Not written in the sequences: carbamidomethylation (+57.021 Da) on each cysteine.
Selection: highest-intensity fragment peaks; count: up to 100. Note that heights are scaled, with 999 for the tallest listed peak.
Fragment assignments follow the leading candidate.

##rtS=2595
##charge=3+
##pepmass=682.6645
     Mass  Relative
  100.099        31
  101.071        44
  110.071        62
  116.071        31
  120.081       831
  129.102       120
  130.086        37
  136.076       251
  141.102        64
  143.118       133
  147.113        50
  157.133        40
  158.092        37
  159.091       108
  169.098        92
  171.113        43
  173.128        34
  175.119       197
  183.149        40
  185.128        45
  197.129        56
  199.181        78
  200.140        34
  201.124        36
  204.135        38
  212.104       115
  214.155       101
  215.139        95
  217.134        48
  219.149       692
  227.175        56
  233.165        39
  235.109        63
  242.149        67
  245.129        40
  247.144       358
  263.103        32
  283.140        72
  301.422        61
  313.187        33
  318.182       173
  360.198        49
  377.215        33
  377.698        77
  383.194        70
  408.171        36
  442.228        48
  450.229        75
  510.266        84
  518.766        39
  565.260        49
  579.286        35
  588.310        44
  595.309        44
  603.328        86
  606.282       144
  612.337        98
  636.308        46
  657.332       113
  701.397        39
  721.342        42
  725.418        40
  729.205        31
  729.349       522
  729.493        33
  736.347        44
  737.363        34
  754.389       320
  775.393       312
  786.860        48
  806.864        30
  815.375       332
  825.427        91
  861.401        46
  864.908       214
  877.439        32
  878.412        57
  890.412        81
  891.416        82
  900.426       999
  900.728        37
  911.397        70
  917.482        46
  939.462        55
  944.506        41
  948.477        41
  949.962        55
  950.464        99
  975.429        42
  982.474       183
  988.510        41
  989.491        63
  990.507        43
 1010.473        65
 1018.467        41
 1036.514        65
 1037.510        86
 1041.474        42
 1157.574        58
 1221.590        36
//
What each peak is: -
Suggested sequence: no reliable match
Measured neutral mass: 2044.972 Da

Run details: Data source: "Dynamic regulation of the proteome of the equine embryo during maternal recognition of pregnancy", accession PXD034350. Species sampled: Equus caballus. The sample: material: embryo (conceptus). Protease for the digest: trypsin. Mass spectrometer: Q Exactive HF. Fragmentation method: HCD.